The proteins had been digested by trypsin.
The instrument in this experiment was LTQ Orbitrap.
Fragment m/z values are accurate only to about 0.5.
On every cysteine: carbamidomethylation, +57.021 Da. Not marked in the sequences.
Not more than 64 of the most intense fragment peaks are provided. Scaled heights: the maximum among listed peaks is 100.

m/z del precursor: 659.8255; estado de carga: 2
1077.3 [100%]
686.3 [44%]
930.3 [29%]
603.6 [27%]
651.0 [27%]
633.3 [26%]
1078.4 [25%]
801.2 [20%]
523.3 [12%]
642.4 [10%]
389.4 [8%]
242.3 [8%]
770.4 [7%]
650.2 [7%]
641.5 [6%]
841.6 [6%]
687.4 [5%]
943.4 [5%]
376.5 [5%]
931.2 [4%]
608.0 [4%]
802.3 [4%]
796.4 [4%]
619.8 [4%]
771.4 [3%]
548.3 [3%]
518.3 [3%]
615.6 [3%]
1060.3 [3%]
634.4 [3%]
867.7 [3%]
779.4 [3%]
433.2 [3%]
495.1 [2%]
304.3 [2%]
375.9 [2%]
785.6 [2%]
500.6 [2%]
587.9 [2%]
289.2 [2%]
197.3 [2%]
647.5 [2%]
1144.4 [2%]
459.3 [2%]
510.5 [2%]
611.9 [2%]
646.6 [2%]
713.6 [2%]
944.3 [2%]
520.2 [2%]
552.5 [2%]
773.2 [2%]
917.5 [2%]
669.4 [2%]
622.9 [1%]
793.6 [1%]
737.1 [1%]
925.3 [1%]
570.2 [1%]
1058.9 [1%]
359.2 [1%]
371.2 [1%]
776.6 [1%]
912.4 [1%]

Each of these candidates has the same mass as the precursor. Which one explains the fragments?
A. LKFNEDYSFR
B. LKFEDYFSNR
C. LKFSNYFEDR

B, that is, LKFEDYFSNR. How many b and y ions match? 7 for A, 15 for B and 6 for C.

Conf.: confident
Assignments:
| m/z | ion |
|---|---|
| 242.3 | b2+ |
| 389.4 | b3+ |
| 518.3 | b4+ |
| 523.3 | y4+ |
| 603.6 | y9++ |
| 633.3 | b5+ |
| 634.4 | b5+ iso1 |
| 651.0 | precursor-H2O++ |
| 686.3 | y5+ |
| 687.4 | y5+ iso1 |
| 779.4 | b6-NH3+ |
| 796.4 | b6+ |
| 801.2 | y6+ |
| 802.3 | y6+ iso1 |
| 930.3 | y7+ |
| 931.2 | y7+ iso1 |
| 943.4 | b7+ |
| 944.3 | b7+ iso1 |
| 1060.3 | y8-NH3+ |
| 1077.3 | y8+ |
| 1078.4 | y8+ iso1 |